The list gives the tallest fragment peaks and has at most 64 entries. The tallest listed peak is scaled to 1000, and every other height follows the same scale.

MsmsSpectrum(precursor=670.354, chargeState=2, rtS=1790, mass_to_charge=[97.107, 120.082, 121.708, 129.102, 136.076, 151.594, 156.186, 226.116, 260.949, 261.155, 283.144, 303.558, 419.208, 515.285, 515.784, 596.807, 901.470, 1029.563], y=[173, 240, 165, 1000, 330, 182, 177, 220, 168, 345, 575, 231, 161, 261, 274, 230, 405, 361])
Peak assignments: 261.155 is y2 +NK, 901.470 is y8, 1029.563 is y9 +K, 515.285 is y9++, 129.102 is y1-H2O, 283.144 is a2, 120.082 is immonium F, 136.076 is immonium Y, 515.784 is y9++ 13C
Sequence: FYKENLGQVNK
Confidence: 90%
Modifications: none
Monoisotopic mass: 1338.6932 Da
Explained intensity: 69%
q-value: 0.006
Measured neutral mass: 1338.693 Da
Order not fixed by the main ion series: F1-Y2, E4-V9, N10-K11

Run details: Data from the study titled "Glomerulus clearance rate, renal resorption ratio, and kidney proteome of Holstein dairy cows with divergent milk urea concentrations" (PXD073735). The sample under study is from Bos taurus. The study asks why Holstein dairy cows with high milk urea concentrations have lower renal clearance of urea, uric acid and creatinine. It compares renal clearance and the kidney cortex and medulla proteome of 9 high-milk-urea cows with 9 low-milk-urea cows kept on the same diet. Recorded for this sample: strain: German Holstein; material: kidney cortex and medulla; medium: total mixed ration, 15% crude protein. Protease: trypsin. Analysis was carried out on Q Exactive HF.